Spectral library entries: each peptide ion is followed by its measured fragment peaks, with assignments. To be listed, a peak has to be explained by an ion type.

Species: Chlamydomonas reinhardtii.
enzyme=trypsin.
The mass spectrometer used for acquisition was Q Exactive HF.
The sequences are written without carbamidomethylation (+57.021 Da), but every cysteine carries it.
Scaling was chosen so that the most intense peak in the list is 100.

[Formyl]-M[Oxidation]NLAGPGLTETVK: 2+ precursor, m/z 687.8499
BEGIN PEAKS
129.102;7.8 = y1-H2O,
147.114;7.6 = y1,
155.082;3.1 = int. GP,
171.113;1.8 = int. GL,
176.038;8.4 = b1,
185.128;2.1 = int. LA,
197.128;2.4 = int. LT-H2O,
201.122;3.3 = int. TV,
212.101;2.6 = int. GPG,
215.140;3.1 = int. LT,
228.135;2.3 = int. NL,
231.097;2.7 = int. TE,
242.149;3.3 = int. LAG,
262.086;3.1 = a2,
290.080;48.6 = b2,
299.171;5.6 = int. NLA,
325.187;5.0 = int. GPGL,
337.187;3.7 = y6-NH3^2,
347.229;5.2 = y3,
375.169;23.6 = a3,
403.163;20.9 = b3,
476.273;9.1 = y4,
577.316;21.1 = y5,
844.468;67.4 = y8,
901.492;98.3 = y9,
972.530;100.0 = y10
END PEAKS
Confidence: strong, 90%

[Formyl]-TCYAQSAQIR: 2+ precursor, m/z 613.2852
BEGIN PEAKS
136.076;12.1 = Y immonium,
175.119;20.4 = y1,
272.069;7.1 = b2-H2O,
290.080;21.8 = b2,
416.262;7.8 = y3,
453.144;6.3 = b3,
460.237;5.8 = y8-NH3^2,
487.299;10.3 = y4,
574.331;60.4 = y5,
685.362;24.4 = y6-NH3,
702.387;90.3 = y6,
773.425;100.0 = y7,
936.481;78.5 = y8
END PEAKS
Confidence: strong, 85%